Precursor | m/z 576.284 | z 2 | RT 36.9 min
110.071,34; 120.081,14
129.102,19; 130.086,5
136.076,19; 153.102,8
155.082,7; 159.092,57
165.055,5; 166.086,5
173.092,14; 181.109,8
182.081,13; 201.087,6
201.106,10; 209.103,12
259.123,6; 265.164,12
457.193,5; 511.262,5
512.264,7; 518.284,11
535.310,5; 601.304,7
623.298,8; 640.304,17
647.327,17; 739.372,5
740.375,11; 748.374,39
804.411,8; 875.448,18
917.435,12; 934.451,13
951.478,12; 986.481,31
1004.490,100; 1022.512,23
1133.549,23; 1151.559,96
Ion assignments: 1151.56 p+, 159.09 Imm-W, 748.37 y6-NH3+, 986.48 b8+, 1022.51 y8+, 647.33 y5-NH3+, 120.08 Imm-F, 173.09 a2+, 934.45 y7-NH3+, 951.48 y7+, 518.28 y4-NH3+, 201.09 b2+, 535.31 y4+, 166.09 y1+
Interpretation: EAWTEGRRF
ID confidence: very high
Modifications: none | Cleavages seen: 4 of 8 | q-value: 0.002 | Protein's organism: Homo sapiens | Order taken from the database: W3-E5, G6-R8

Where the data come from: The biological material was derived from Homo sapiens. Conditions of this sample: material: lung tumor tissue; clinical group: non-small cell lung carcinoma; extract: MHC class I immunoprecipitation (W6/32), eluted peptides. The experiment did not involve protease digestion of the sample. Instrument for these spectra: orbitrap.